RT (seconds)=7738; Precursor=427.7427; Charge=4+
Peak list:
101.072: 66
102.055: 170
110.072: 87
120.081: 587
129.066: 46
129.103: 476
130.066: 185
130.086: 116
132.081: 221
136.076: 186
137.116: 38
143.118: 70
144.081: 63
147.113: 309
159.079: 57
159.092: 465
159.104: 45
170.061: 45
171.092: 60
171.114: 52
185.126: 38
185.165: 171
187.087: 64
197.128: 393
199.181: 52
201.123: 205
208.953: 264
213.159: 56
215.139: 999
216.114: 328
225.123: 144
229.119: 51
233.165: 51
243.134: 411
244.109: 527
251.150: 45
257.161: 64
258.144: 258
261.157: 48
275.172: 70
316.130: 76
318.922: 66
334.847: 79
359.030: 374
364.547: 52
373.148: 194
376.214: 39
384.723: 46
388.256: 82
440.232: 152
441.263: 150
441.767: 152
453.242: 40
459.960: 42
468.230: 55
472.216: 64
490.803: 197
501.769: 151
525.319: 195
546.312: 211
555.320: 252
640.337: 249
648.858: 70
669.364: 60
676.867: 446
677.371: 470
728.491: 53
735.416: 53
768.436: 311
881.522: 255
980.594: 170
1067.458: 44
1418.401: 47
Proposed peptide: IELGWEVIKDHLQK 0.99
Monoisotopic mass: 1706.9356 Da
Intensity explained: 70%
Bonds covered: 11 of 13
Protein's organism: Homo sapiens
Observed mass: 1706.942 Da
Order not fixed by the main ion series: I1-E2, G4-W5
Peak labels: 101.072 immonium Q | 102.055 immonium E | 110.072 immonium H | 129.103 y1-H2O | 130.086 y1-NH3 | 143.118 int LG-CO | 147.113 y1 | 159.092 immonium W | 171.114 int LG | 185.165 int VI-CO | 201.123 int EV-CO | 213.159 int VI | 215.139 a2 | 216.114 int GW-CO | 225.123 b2-H2O | 229.119 int EV | 243.134 b2 | 244.109 int GW | 251.150 int HL | 257.161 y2-H2O | 258.144 y2-NH3 | 275.172 y2 | 316.130 int WE | 373.148 int GWE | 376.214 y6-NH3 2+ | 384.723 y6 2+ | 388.256 y3 | 441.263 y7 2+ | 441.767 y7 2+ isotope | 472.216 int GWEV | 490.803 y8 2+ | 525.319 y4 | 546.312 y9-H2O 2+ | 555.320 y9 2+ | 640.337 y5 | 676.867 y11 2+ | 677.371 y11 2+ isotope | 768.436 y6 | 881.522 y7 | 980.594 y8

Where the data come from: The sample derives from Homo sapiens. Conditions of this sample: material: prostate tissue, FFPE radical prostatectomy; extract: whole cell protein extract, FASP digest; method: super-SILAC spike-in, SAX fractionation, Q Exactive. Proteolysis: trypsin. How were the ions fragmented? By HCD.